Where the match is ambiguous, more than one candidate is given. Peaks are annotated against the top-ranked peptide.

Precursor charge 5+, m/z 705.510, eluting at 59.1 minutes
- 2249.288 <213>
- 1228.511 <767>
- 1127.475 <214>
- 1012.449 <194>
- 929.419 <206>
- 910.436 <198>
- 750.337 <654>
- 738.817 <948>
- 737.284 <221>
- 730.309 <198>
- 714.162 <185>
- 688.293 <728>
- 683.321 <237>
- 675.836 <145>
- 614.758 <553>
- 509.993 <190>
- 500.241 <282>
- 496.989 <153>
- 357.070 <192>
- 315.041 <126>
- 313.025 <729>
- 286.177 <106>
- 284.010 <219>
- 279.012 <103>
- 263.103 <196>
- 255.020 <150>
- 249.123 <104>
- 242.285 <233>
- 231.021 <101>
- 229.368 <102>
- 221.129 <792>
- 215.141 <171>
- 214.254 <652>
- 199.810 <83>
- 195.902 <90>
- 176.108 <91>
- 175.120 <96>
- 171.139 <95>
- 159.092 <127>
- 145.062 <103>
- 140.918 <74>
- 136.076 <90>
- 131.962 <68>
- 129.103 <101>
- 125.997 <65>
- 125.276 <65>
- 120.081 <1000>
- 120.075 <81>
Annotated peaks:
mz,ion
175.120,y1 +R
500.241,y4 +GMH
750.337,y6 +SY
1228.511,y10
614.758,y10^2
688.293,y11^2 +F
738.817,y12^2 +T
263.103,b2 +FD
737.284,b7
730.309,y12-17^2
145.062,internal-SG
215.141,internal-IT
221.129,internal-TF-28
249.123,internal-TF
286.177,internal-AIT
683.321,internal-PSFHDV
120.081,F immonium
136.076,Y immonium
159.092,W immonium
Hits:
- FDSGSGWPSFHDVIN(deam)SEAITFTDDFSYGMHR (0.80)
- FDSGSGWPSFHDVINSEAITFTDDFSYGMHR isolated at M+1 (0.10)
Either deamidation, or the instrument picked a heavier isotope.
Protein match: Methionine-R-sulfoxide reductase B3 (MSRB3, Q8IXL7) | Species: Homo sapiens

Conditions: Taxonomy: Homo sapiens. Peptides were produced with trypsin as the protease. For these spectra the fragmentation method was HCD.